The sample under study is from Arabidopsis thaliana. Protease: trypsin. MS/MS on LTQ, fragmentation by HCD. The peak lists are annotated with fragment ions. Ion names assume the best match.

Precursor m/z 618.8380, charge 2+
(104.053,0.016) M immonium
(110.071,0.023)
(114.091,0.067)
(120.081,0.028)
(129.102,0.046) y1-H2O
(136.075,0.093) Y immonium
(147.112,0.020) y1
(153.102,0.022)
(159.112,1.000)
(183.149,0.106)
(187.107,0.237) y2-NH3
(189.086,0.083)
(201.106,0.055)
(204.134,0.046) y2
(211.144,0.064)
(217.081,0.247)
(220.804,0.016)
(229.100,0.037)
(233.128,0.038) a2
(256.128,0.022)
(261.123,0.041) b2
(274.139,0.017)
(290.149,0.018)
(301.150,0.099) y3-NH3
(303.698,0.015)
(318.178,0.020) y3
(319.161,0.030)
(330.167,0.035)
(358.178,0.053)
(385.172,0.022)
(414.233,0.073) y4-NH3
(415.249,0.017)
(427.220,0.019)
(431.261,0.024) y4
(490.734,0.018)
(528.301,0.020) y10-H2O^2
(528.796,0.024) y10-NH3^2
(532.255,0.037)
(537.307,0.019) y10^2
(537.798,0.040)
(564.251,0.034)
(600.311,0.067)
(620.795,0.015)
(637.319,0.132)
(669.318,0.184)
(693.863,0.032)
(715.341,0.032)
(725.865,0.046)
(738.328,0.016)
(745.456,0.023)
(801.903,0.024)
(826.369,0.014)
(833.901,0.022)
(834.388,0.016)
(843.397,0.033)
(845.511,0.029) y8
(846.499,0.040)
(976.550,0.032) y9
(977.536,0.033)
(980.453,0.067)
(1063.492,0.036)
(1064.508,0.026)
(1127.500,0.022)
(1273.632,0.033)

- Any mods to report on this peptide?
  The answer is no.

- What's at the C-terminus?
  Lysine, written K.

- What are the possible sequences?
  YPMTSLILNGK
Confidence: 99%
Alternative assignments: none close

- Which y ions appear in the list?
  y1, y2, y3, y4, y8, y9 and y10.

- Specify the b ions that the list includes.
  b2.

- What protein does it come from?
  Coatomer subunit epsilon-1 (At1g30630, Q9SA78), residues 202 to 212.